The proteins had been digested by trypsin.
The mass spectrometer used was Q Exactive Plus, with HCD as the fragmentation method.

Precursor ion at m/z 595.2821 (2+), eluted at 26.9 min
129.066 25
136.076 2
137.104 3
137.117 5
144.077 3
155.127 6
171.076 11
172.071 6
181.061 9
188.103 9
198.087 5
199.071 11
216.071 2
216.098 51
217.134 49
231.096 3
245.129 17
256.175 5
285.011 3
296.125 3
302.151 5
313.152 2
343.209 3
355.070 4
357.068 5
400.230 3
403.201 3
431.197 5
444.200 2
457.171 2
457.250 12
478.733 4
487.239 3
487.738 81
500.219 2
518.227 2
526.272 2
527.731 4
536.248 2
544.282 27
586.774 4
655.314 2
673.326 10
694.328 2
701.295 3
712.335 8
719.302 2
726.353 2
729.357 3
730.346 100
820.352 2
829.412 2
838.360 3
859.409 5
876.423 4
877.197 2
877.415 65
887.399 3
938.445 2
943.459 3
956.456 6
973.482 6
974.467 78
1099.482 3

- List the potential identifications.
  TNPFGESGGSTK[+8.0142]
Estimated probability: 99%

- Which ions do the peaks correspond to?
  y1 155.127
y2 256.175
y3 343.209
y4 400.230
y5 457.250
y6 544.282
y7 673.326
y8 730.346
y9 877.415
y10 974.467
y10^2 487.738
b2 216.098
b3 313.152
y1-H2O 137.117
y6-H2O 526.272
y7-H2O 655.314
y8-H2O 712.335
y9-H2O 859.409
y10-H2O 956.456
y10-H2O^2 478.733
y11-NH3^2 536.248
b2-H2O 198.087
b2-NH3 199.071
b3-NH3 296.125
b5-NH3 500.219
a2 188.103
p-NH3^2 586.774
int PF-CO 217.134
int PF 245.129
int PFG 302.151
int PFGES 518.227

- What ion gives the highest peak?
  The signal at m/z 730.346 corresponds to y8, namely the last 8 residues (GESGGSTK), charge 1+.